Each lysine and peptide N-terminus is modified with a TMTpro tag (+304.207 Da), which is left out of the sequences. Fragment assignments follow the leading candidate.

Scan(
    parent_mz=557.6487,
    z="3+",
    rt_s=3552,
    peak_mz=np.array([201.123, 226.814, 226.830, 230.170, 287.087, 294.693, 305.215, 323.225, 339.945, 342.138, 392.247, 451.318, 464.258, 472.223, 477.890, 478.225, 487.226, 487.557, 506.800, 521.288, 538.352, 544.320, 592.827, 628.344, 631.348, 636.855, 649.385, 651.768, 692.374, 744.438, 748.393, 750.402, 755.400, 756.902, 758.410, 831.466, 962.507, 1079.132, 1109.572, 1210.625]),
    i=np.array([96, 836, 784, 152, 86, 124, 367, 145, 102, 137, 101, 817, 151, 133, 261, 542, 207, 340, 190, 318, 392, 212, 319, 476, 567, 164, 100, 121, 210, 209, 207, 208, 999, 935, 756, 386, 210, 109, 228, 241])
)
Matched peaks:
y5	544.320
y6	631.348
y7	744.438
y8	831.466
y9	962.507
y10	1109.572
y11	1210.625
b5 2+	464.258
b8 2+	592.827
b9 2+	628.344
b10 2+	692.374
cleaved tag	305.215
Matches:
#1 RTFMSISGAQIR	high
Modified residues: only the fixed ones
Elemental formula: C66[13C]7H124N20[15N]2O20S
Theoretical neutral mass: 1669.9258 Da
Backbone bonds with an ion: 10 of 11
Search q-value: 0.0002
Observed mass: 1669.924 Da
Residues whose order the peaks leave open: I11-R12

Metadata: Peptides were produced with trypsin as the protease. The instrument was Orbitrap Fusion Lumos.